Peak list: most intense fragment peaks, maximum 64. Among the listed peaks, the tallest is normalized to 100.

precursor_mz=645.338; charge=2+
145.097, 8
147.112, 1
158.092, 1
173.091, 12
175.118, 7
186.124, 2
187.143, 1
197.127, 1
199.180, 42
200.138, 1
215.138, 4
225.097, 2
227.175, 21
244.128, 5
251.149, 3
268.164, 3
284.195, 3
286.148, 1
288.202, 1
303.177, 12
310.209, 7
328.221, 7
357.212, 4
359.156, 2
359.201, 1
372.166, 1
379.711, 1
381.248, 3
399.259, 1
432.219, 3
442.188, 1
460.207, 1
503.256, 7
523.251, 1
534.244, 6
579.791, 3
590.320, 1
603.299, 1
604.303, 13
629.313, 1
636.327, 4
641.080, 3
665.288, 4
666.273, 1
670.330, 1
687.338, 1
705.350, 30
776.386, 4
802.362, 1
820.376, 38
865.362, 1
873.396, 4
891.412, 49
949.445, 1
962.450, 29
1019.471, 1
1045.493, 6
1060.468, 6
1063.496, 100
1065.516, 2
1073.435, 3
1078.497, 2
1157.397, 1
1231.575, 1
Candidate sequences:
1) LITAADTTAEQR 99%
Modified residues: none
Calculated mass: 1288.6623 Da
Bonds covered: 10 of 11
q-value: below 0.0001
Taxon: Homo sapiens
Measured neutral mass: 1288.661 Da
Stretches of unproven order: none
Explained peaks: 175.118 y1, 303.177 y2, 432.219 y3, 503.256 y4, 604.303 y5, 705.350 y6, 820.376 y7, 891.412 y8, 962.450 y9, 1063.496 y10, 227.175 b2, 328.221 b3, 399.259 b4, 158.092 y1-17, 286.148 y2-17, 687.338 y6-18, 802.362 y7-18, 873.396 y8-18, 1045.493 y10-18, 523.251 y10-18^2, 579.791 y11-18^2, 310.209 b3-18, 381.248 b4-18, 199.180 a2, 636.327 p-18^2, 145.097 int(TA-28), 173.091 int(TA), 187.143 int(IT-28), 197.127 int(IT-18), 215.138 int(IT), 244.128 int(TAA), 357.212 int(ITAA), 359.156 int(TAAD)

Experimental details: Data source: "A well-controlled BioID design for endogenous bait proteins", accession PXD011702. Species of origin: Homo sapiens. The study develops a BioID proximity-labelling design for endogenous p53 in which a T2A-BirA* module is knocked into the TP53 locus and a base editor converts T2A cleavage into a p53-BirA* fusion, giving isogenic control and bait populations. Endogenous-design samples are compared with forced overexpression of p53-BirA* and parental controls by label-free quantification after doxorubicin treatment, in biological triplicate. Experimental condition: strain: HCT116; material: cells; treatment: doxorubicin and biotin; dose: doxorubicin 1 µM; biotin 50 µM; time: 24 h; medium: McCoy's 5A with dialyzed FBS; extract: streptavidin enrichment of biotinylated proteins. Peptides were produced with trypsin as the protease. MS used: Q Exactive. These are deconvoluted peaks, so an ion of higher charge, the precursor included, can appear at its 1+ m/z.